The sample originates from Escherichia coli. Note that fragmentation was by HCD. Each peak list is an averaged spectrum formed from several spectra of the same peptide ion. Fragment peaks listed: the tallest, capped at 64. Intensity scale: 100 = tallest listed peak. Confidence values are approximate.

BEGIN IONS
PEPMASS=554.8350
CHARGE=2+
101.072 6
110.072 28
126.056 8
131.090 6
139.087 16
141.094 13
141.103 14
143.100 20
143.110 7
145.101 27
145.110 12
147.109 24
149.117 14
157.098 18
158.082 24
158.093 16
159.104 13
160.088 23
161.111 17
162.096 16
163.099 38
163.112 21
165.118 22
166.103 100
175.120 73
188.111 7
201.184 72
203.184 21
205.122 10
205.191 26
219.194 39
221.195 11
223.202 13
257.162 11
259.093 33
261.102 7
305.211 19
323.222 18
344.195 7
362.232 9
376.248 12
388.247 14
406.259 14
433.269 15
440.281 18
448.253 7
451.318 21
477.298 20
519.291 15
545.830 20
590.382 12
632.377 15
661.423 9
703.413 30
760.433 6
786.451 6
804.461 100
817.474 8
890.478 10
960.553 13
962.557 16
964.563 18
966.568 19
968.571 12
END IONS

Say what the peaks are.
175.120 y1 | 448.253 y4 | 519.291 y5 | 632.377 y6 | 703.413 y7 | 406.259 b1 | 477.298 b2 | 590.382 b3 | 661.423 b4 | 158.093 y1-NH3 | 257.162 y2-NH3 | 344.195 y3-NH3 | 817.474 b6-H2O | 545.830 prec-H2O 2+ | 305.211 tag ion

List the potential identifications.
(+304.21)-TALASSVR
Confidence in the match: 99%

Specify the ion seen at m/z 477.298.
m/z 477.298, ion b2, the first 2 residues (TA), charge 1+.

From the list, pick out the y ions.
y1, y4, y5, y6 and y7.